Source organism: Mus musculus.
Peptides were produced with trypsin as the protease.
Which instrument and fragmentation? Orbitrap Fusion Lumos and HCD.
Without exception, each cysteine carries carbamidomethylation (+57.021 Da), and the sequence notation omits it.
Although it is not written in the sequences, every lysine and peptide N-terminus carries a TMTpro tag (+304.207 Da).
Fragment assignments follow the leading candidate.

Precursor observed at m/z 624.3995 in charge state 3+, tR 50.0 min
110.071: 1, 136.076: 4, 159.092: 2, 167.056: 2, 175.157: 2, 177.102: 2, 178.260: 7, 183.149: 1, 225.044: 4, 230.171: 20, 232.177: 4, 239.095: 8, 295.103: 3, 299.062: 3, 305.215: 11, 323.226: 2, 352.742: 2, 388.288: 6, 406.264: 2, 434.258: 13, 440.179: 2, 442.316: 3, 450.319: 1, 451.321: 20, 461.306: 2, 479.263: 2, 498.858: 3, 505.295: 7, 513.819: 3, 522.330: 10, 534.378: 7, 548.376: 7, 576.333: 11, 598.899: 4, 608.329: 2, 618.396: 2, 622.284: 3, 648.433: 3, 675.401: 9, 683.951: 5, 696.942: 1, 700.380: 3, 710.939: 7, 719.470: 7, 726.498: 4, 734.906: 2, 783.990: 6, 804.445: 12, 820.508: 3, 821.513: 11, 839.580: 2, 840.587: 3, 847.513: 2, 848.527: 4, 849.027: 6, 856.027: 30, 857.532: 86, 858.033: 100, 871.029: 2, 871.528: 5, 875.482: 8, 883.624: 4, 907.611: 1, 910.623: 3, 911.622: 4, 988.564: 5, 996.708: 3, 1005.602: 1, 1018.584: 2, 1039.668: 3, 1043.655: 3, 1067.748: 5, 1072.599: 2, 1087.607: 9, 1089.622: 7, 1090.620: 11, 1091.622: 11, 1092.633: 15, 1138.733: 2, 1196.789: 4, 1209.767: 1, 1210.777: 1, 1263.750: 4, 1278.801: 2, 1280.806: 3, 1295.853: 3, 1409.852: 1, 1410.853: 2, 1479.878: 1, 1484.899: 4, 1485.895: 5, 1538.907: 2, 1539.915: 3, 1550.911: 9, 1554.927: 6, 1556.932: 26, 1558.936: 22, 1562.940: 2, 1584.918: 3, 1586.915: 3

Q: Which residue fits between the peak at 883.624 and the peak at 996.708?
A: The gap amounts to 113.084; the matching residue is leucine or isoleucine (L/I) at residue mass 113.084.

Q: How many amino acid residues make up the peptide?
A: 9 residues.

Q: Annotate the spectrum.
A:
  451.32 y1
  883.62 y2
  442.32 y2++
  996.71 y3
  498.86 y3++
  1067.75 y4
  534.38 y4++
  1196.79 y5
  598.90 y5++
  1295.85 y6
  648.43 y6++
  683.95 y7++
  719.47 y8++
  434.26 b1
  505.30 b2
  576.33 b3
  675.40 b4
  804.45 b5
  875.48 b6
  988.56 b7
  710.94 b8++
  406.26 a1
  618.40 p-H2O+++
  305.22 intact tag

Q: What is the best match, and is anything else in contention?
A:
1. EAAVEALKK (prob. 0.99)

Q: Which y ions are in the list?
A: y1, y2, y3, y4, y5, y6, y7 and y8.

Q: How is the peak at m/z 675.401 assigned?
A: m/z 675.401 is identified as b4, representing the first 4 residues (EAAV), charge 1+.

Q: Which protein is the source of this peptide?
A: NAD(P)H dehydrogenase [quinone] 1 (Nqo1, Q64669), residues 24 to 32.